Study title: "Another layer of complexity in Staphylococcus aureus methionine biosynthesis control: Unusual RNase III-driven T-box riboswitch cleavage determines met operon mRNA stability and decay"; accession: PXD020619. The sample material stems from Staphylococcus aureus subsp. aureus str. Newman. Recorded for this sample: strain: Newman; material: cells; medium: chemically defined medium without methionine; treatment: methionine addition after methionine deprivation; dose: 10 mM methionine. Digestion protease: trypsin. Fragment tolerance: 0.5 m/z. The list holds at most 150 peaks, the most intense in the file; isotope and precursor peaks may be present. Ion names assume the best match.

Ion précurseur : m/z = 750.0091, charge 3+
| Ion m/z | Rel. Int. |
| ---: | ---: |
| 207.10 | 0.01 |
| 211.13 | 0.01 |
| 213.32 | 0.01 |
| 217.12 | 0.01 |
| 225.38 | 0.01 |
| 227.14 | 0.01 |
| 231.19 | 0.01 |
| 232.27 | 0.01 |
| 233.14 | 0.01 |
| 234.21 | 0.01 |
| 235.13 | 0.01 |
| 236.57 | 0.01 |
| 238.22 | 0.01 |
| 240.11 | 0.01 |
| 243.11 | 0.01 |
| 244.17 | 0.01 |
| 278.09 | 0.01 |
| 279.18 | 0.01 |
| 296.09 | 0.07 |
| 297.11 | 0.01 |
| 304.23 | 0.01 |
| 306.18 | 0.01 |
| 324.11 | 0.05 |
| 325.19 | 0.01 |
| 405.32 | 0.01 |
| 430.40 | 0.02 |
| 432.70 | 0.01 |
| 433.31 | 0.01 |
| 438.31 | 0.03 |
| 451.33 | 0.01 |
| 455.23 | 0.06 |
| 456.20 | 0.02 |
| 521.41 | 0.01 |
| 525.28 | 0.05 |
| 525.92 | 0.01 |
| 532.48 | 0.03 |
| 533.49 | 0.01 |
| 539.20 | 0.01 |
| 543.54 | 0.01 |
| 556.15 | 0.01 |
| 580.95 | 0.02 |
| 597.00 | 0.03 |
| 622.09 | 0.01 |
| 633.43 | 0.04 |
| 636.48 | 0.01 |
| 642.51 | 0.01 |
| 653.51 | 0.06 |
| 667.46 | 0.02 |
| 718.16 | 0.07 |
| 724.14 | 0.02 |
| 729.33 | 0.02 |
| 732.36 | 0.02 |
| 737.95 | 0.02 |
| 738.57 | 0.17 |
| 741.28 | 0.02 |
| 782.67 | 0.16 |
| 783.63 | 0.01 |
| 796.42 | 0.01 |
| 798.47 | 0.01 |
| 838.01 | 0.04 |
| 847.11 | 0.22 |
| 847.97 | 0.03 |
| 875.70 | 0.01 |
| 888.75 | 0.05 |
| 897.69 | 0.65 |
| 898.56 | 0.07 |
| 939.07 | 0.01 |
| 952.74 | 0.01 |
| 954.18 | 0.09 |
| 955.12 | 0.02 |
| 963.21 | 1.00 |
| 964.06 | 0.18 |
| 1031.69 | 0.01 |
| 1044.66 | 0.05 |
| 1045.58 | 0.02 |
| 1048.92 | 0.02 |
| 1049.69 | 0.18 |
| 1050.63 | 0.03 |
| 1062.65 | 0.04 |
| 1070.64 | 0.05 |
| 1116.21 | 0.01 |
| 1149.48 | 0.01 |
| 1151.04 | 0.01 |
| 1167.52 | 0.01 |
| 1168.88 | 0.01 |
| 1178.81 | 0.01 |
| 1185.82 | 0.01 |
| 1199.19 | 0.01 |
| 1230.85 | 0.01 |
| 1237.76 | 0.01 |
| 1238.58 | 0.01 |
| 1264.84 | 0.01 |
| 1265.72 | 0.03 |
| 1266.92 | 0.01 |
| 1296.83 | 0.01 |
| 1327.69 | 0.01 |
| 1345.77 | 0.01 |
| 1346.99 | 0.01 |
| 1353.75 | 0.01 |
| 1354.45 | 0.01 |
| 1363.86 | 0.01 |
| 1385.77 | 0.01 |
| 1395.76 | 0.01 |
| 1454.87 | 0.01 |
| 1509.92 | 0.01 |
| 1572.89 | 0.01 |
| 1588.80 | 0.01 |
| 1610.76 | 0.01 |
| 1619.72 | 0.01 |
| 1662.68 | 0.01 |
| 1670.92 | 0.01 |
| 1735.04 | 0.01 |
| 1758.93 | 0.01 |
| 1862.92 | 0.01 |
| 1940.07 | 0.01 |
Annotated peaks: y9^2 532.48, y10^2 597.00, y11^2 653.51, y12^2 718.16, y13^2 782.67, y14^2 847.11, y15^2 897.69, y16^2 963.21, y17^2 1044.66, b2 324.11, b3 455.23, y14-H2O^2 838.01, y16-H2O^2 954.18, a2 296.09, b3 13C 456.20
Peptide call: C[+57.0215]YMTEEELEAER[+10.0083]EAQIAR[+10.0083] - very high
PTMs: carbamidomethylation on C1, a heavy SILAC label on R12 and a heavy SILAC label on R18 | Calculated mass: 2247.0051 Da | Precursor error: +0.2 ppm | Matched intensity: 64% | Bond coverage: 9 of 17 | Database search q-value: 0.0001 | Organism: Staphylococcus aureus | Residues the ladder does not order: A10-R18